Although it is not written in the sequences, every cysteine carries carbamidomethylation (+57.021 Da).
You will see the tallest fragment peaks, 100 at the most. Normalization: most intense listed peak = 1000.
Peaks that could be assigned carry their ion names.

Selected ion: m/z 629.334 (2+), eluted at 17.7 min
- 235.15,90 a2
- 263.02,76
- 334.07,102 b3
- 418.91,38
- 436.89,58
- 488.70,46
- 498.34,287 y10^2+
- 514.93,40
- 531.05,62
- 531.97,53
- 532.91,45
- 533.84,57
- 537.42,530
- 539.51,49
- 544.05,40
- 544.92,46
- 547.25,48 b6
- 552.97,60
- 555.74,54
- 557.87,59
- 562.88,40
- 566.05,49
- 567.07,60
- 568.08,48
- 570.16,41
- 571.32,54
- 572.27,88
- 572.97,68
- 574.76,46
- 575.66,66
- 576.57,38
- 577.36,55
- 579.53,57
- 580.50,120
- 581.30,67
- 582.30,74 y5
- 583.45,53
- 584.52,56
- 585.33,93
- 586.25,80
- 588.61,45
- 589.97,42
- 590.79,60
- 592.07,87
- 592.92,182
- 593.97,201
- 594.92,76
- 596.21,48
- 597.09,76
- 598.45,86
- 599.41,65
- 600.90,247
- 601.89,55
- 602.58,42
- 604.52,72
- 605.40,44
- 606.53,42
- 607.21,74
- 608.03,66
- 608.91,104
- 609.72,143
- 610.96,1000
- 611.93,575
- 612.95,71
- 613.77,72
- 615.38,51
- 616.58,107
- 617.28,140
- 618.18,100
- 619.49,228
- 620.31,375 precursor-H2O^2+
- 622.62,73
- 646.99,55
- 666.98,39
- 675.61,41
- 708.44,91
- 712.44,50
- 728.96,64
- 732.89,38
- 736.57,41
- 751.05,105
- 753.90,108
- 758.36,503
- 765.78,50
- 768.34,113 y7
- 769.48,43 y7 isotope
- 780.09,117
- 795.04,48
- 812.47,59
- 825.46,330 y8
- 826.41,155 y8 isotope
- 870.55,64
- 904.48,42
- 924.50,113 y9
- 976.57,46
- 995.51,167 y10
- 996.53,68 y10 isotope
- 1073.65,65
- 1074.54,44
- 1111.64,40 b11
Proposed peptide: YVAVGGEGHQLK
Certainty: 90%
Alternative assignments: n/a
PTMs: none | Molecular formula: C56H88N16O17 | Calculated monoisotopic mass: 1256.6513 Da | Bonds covered: 7 of 11 | Source protein: Uncharacterized protein (CHLRE_17g718650v5, A0A2K3CQ53) | Species: Chlamydomonas reinhardtii | Observed mass: 1256.653 Da | Order not shown by the fragments: Y1-V2, G8-L11

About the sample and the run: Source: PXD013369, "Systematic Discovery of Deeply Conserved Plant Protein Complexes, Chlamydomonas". Species of origin: Chlamydomonas reinhardtii. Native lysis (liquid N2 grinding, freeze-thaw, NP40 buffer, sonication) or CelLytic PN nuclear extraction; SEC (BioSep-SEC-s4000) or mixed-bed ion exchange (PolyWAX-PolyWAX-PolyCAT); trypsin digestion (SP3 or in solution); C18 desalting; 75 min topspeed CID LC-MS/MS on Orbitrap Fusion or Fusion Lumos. Sample details: run type: fraction series; material: whole cells; fraction: 50. The enzyme used for digestion was trypsin. Spectra were acquired by CID fragmentation. Low-resolution MS/MS; allow 0.5 m/z on fragment masses.